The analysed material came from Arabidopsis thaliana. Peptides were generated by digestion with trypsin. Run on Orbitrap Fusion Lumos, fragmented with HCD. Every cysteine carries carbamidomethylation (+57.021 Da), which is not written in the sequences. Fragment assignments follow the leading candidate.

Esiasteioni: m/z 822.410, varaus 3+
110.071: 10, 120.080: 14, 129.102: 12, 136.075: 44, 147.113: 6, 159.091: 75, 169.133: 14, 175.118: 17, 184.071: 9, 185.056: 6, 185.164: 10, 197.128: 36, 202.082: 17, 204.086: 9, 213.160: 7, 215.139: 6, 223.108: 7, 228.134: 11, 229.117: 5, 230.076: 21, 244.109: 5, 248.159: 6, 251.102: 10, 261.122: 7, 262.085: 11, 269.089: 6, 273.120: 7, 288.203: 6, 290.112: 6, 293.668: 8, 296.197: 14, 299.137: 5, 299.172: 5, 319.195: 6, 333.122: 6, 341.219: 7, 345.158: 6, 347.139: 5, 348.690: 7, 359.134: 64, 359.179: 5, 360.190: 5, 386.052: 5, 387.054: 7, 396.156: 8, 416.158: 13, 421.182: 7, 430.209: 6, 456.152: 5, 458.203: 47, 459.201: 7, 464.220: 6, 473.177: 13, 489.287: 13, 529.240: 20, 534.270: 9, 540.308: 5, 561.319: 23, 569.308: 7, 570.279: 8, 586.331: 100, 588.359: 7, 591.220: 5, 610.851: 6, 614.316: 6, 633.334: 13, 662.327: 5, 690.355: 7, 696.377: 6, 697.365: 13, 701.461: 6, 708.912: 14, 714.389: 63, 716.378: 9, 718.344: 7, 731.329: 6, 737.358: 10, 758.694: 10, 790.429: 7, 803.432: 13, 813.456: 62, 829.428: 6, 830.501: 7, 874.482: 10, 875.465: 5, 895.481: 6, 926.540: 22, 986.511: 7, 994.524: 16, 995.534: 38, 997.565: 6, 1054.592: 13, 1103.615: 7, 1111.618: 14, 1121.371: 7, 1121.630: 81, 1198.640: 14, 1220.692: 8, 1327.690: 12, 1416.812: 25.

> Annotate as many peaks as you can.
147.113 y1 +K
248.159 y2 +T
319.195 y3 +A
701.461 y7
830.501 y8 +E
1121.630 y11 +PGH
561.319 y11++
1220.692 y12 +V
610.851 y12++
1416.812 y14 +PV
708.912 y14++
230.076 b2 +ND
416.158 b3 +W
473.177 b4 +G
129.102 y1-H2O
813.456 y8-NH3
1103.615 y11-H2O
456.152 b4-NH3
202.082 a2
296.197 internal PVV
341.219 internal VGIA
359.134 internal DWG
360.190 internal YPV
421.182 internal PGHE
633.334 internal PGHEIV
110.071 immonium H
136.075 immonium Y
159.091 immonium W

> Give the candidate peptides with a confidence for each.
NDWGYSYYPVVPGHEIVGIATK (99%)

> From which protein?
Probable cinnamyl alcohol dehydrogenase 9 (CAD9, P42734), residues 59 to 80.

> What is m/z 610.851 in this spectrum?
m/z 610.851 is due to y12++, that is, the last 12 residues (VPGHEIVGIATK), charge 2+.